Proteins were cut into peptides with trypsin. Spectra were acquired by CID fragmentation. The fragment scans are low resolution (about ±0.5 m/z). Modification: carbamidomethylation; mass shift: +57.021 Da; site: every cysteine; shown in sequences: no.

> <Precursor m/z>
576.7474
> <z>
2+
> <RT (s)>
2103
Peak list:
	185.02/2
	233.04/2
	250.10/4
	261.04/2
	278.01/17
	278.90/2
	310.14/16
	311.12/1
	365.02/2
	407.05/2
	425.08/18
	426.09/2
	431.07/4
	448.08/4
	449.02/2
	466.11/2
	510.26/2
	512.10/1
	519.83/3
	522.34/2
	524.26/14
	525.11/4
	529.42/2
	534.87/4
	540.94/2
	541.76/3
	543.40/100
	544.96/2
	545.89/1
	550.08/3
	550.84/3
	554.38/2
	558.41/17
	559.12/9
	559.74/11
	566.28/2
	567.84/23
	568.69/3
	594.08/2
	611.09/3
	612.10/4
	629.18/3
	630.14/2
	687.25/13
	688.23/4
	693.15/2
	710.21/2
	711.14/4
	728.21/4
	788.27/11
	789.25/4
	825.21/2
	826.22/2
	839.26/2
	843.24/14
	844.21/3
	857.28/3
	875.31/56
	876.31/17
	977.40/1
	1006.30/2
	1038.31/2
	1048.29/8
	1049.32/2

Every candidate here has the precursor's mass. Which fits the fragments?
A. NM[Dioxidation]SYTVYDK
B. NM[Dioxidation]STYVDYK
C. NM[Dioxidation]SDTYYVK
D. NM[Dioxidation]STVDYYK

Candidate B, NM[Dioxidation]STYVDYK. Match counts for b and y ions: 11 for A, 15 for B, 7 for C and 11 for D.

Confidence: 0.90
Peak annotations: 250.10 a2; 278.01 b2; 310.14 y2; 407.05 y3-H2O; 425.08 y3; 426.09 y3 M+1; 448.08 b4-H2O; 466.11 b4; 519.83 y8(2+); 524.26 y4; 525.11 y4 M+1; 567.84 precursor-H2O(2+); 611.09 b5-H2O; 612.10 b5-NH3; 629.18 b5; 687.25 y5; 688.23 y5 M+1; 711.14 b6-NH3; 728.21 b6; 788.27 y6; 789.25 y6 M+1; 826.22 b7-NH3; 843.24 b7; 844.21 b7 M+1; 857.28 y7-H2O; 875.31 y7; 876.31 y7 M+1; 1006.30 b8